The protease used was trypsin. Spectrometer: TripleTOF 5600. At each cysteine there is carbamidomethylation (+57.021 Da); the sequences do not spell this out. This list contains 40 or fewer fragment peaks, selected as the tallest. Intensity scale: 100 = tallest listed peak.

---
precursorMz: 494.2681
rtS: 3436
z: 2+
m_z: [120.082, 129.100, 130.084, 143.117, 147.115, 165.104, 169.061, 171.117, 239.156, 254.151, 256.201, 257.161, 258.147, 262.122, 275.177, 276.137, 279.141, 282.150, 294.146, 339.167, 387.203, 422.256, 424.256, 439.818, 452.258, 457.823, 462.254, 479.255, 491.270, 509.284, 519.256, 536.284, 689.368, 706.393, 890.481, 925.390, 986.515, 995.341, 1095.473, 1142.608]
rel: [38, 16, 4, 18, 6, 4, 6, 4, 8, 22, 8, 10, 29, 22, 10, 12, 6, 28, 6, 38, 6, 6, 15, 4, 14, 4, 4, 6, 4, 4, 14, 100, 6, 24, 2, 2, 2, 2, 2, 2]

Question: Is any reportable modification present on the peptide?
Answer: Yes, it has cyclisation to pyroglutamate on the N-terminus.

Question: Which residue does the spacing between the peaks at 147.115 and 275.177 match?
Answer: A residue mass of 128.059, that of glutamine (Q), matches the observed gap of 128.062.

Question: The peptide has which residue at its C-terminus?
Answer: Lysine (K).

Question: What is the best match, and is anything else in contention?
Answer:
  (pyro)-QGIGIGGFQK (99%)

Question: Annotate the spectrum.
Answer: 147.12 (y1), 275.18 (y2), 479.26 (y4), 536.28 (y5), 706.39 (y7), 169.06 (b2), 282.15 (b3), 339.17 (b4), 452.26 (b5), 509.28 (b6), 130.08 (y1-NH3), 257.16 (y2-H2O), 258.15 (y2-NH3), 519.26 (y5-NH3), 689.37 (y7-NH3), 491.27 (b6-H2O), 254.15 (a3), 424.26 (a5), 262.12 (int(GGF)), 276.14 (int(FQ)), 120.08 (imm F)

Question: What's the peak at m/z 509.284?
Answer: At m/z 509.284 the ion is b6, which denotes the first 6 residues (QGIGIG), charge 1+.

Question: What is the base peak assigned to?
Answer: m/z 536.284 corresponds to y5, i.e. the last 5 residues (GGFQK), charge 1+.